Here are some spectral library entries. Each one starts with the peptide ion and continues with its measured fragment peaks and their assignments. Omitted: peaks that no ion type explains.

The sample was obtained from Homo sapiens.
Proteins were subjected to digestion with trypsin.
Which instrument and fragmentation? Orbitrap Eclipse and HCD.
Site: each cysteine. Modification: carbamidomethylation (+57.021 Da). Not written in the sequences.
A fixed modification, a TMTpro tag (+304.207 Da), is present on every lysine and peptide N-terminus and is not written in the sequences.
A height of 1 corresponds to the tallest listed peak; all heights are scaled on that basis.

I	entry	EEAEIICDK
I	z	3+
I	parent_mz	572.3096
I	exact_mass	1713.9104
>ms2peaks
305.213 0.090 intact tag
354.686 0.050 y3-H2O 2+
363.691 0.106 y3 2+
434.255 0.097 b1
451.318 0.423 y1
563.297 0.134 b2
566.345 0.351 y2
634.333 0.218 b3
726.374 0.427 y3
735.381 0.115 a4
763.376 1.000 b4
839.457 0.091 y4
848.465 0.059 a5
876.459 0.332 b5
Conf.: 99%

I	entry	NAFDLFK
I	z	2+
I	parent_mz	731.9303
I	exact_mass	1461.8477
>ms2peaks
305.213 0.347 intact tag
419.255 0.385 b1
451.318 0.535 y1
462.297 0.086 a2
490.292 0.221 b2
598.385 0.348 y2
637.359 0.220 b3
711.468 0.452 y3
722.927 0.076 precursor-H2O 2+
723.415 0.068 precursor-NH3 2+
735.359 0.065 b4-NH3
752.385 1.000 b4
826.495 0.248 y4
837.473 0.075 a5
865.469 0.417 b5
973.564 0.106 y5
984.541 0.146 a6
1012.536 0.350 b6
1044.599 0.144 y6
Conf.: 99%